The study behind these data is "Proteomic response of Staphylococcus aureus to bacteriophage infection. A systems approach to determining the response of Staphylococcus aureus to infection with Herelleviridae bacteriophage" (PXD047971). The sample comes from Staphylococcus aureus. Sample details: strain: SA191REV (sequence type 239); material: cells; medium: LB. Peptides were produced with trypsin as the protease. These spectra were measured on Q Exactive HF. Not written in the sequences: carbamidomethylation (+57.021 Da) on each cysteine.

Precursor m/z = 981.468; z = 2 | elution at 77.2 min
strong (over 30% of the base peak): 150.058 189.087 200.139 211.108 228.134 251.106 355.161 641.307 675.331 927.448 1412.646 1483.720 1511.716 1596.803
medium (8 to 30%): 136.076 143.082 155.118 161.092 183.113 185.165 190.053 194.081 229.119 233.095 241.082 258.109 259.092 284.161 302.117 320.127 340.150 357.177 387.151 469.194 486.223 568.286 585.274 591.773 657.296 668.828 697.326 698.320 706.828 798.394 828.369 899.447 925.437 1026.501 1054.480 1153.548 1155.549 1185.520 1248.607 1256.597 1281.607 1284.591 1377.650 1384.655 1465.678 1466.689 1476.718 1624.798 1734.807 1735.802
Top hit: VQEEVEGRPEQMVISTM (99%)
Modifications: none; Monoisotopic mass: 1960.9234 Da; Share of listed intensity explained: 71%; Cleavages seen: 13 of 16; Measured neutral mass: 1960.921 Da; Residues whose order the peaks leave open: V1-Q2, G7-R8, P9-E10
Fragment annotation:
m/z 150.058: y1
m/z 161.092: int(ST-CO)
m/z 189.087: int(ST)
m/z 200.139: a2
m/z 211.108: b2-NH3
m/z 228.134: b2
m/z 229.119: int(EV)
m/z 233.095: y2-H2O
m/z 241.082: int(EE-H2O)
m/z 251.106: y2
m/z 258.109: int(QE)
m/z 259.092: int(EE)
m/z 320.127: y3-H2O
m/z 340.150: b3-NH3
m/z 355.161: int(PEQ)
m/z 357.177: b3
m/z 387.151: int(QEE)
m/z 469.194: b4-NH3
m/z 486.223: b4
m/z 585.274: int(PEQMV)
m/z 641.307: b11++
m/z 698.320: b12-NH3++
m/z 706.828: b12++
m/z 927.448: b8
m/z 1153.548: b10
m/z 1248.607: y11
m/z 1281.607: b11
m/z 1377.650: y12
m/z 1384.655: a12
m/z 1412.646: b12
m/z 1476.718: y13
m/z 1483.720: a13
m/z 1511.716: b13
m/z 1596.803: a14
m/z 1624.798: b14
m/z 1734.807: y15
m/z 1735.802: y15 isotope